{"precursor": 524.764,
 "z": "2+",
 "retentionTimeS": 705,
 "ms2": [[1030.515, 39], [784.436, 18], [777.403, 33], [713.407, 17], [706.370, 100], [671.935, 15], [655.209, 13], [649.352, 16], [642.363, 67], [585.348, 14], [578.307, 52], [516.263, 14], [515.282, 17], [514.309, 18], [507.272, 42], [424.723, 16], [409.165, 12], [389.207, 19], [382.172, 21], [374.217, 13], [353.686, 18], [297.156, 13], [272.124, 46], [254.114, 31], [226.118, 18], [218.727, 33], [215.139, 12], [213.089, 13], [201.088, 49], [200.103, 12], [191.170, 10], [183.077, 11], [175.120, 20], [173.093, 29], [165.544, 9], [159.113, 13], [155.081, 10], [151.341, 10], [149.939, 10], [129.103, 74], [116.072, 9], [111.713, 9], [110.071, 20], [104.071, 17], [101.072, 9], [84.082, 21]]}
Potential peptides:
  EAAAGAAGM[+15.9949]KR	99%
Mods: oxidation on M9 | Calculated monoisotopic mass: 1047.5131 Da | Cleavages seen: 7 of 10 | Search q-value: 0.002 | Protein match: Kinesin light chain 3 (KLC3, Q6P597) | Organism: Homo sapiens | Precursor neutral mass: 1047.513 Da
Ion assignments:
- immonium K-NH3, 84.08
- a2, 173.09
- y1, 175.12
- b2-H2O, 183.08
- int AAG, 200.10
- b2, 201.09
- b3-H2O, 254.11
- b3, 272.12
- y7²⁺, 353.69
- b5-H2O, 382.17
- y8²⁺, 389.21
- y9²⁺, 424.72
- y4, 507.27
- y5-CH4SO, 514.31
- y5, 578.31
- y6-CH4SO, 585.35
- y6, 649.35
- y7, 706.37
- y8-CH4SO, 713.41
- y8, 777.40

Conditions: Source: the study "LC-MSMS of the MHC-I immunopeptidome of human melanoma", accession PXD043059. The specimen is from Homo sapiens. The sample: extract: MHC class I immunoprecipitated peptides. There was no protease digestion in this experiment. The mass spectrometer used for acquisition was orbitrap.